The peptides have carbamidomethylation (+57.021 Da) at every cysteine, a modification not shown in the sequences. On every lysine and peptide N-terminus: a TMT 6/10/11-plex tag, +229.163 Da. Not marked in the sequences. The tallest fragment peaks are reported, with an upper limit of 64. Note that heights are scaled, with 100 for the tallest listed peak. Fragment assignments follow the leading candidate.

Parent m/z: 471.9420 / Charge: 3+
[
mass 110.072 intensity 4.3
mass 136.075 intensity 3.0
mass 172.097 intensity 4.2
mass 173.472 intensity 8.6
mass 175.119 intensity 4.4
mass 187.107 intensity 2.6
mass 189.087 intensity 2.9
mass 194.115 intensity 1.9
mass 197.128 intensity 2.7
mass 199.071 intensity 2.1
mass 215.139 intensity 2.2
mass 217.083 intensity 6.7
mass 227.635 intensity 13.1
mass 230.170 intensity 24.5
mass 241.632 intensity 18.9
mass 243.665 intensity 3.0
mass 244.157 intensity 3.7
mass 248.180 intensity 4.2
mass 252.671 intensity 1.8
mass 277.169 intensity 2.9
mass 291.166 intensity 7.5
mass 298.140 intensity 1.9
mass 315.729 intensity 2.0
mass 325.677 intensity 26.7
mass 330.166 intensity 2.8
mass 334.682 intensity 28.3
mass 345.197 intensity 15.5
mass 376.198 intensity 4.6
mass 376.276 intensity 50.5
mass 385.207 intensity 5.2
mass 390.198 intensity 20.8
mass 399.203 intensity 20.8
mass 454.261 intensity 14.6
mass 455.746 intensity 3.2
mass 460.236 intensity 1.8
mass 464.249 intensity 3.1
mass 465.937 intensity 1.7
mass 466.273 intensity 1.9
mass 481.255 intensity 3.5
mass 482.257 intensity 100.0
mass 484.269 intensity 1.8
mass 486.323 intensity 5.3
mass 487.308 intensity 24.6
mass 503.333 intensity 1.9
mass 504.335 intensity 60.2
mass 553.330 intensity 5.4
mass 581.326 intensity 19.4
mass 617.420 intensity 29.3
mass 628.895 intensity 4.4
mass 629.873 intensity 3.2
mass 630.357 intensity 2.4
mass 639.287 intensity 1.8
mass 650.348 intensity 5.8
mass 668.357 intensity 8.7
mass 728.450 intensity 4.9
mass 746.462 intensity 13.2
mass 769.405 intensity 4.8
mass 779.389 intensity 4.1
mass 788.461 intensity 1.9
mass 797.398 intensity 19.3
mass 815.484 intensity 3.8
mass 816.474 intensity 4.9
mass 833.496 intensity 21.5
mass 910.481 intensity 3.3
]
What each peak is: imm(H) = 110.07, int VS = 187.11, int SE-CO = 189.09, int SE-H2O = 199.07, int SE = 217.08, whole tag = 230.17, b2^2 = 241.63, y2-NH3^2 = 244.16, y2^2 = 252.67, b3^2 = 291.17, b4-H2O^2 = 325.68, int SEL = 330.17, b4^2 = 334.68, b1 = 345.20, y1 = 376.28, b5-H2O^2 = 390.20, b5^2 = 399.20, a2 = 454.26, b6^2 = 455.75, b2-H2O = 464.25, precursor-H2O^3 = 465.94, precursor-H2O^3 M+1 = 466.27, b2 = 482.26, y2-H2O = 486.32, y2-NH3 = 487.31, y2 = 504.34, a3 = 553.33, b3 = 581.33, y3 = 617.42, b4-H2O = 650.35, b4 = 668.36, y4-H2O = 728.45, y4 = 746.46, a5 = 769.41, b5-H2O = 779.39, b5 = 797.40, y5-H2O = 815.48, y5-NH3 = 816.47, y5 = 833.50, b6 = 910.48
Peptide: DHVSELQK
Probability correct: 0.99
Elemental formula: C56[13C]8H106N14[15N]2O19 | Intensity explained: 87% | Source protein: Uncharacterized protein (CHLRE_07g351050v5, A0A2K3DLC5) | Position in protein: 33-40 | Precursor neutral mass: 1412.804 Da | Order taken from the database: none

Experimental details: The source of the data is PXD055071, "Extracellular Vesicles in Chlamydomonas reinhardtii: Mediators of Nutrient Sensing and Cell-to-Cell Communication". The analysed material came from Chlamydomonas reinhardtii. Conditions of this sample: material: extracellular vesicles from culture medium. Protease used: trypsin. Acquired on Orbitrap Fusion with HCD.